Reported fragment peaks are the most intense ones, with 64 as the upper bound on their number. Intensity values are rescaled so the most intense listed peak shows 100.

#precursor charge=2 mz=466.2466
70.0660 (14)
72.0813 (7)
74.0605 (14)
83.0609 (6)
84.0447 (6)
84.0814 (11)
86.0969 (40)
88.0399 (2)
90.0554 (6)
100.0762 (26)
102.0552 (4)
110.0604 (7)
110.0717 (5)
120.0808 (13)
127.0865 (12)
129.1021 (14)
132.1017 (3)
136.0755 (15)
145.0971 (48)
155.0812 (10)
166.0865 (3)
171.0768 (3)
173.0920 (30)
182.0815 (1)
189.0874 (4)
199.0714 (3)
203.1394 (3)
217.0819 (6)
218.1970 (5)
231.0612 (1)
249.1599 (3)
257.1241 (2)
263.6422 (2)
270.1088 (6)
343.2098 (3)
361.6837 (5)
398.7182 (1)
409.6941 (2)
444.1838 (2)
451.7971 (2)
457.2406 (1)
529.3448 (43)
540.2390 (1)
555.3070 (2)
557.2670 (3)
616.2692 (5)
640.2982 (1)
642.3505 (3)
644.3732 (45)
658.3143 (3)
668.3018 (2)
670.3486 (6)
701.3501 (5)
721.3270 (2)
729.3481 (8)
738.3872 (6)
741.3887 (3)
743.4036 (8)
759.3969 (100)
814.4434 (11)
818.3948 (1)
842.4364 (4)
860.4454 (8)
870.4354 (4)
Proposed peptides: {"ATDDGRLLA": "secure, 99%"}
Formula: C38H66N12O15
Theoretical neutral mass: 930.4771 Da
Explained intensity: 64%
Cleavages seen: 7 of 8
Order not fixed by the main ion series: G5-R6
Peak assignments: 74.0605 (Imm-T), 86.0969 (Imm-L/I), 88.0399 (Imm-D), 90.0554 (y(1)), 145.0971 (a(2)), 155.0812 (b(2)-H2O), 173.0920 (b(2)), 189.0874 (int. TD-CO), 199.0714 (int. TD-H2O), 203.1394 (y(2)), 217.0819 (int. TD), 231.0612 (int. DD), 270.1088 (b(3)-H2O), 444.1838 (int. DDGR), 457.2406 (prec-H2O 2+), 529.3448 (y(5)), 616.2692 (b(6)), 644.3732 (y(6)), 729.3481 (b(7)), 741.3887 (y(7)-H2O), 759.3969 (y(7)), 814.4434 (a(8)), 842.4364 (b(8)), 860.4454 (y(8))

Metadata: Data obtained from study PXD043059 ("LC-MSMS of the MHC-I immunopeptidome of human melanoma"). Sample: Homo sapiens. The sample: extract: MHC class I immunoprecipitated peptides. The analysis was done without digesting the sample with a protease. Mass spectrometer: orbitrap.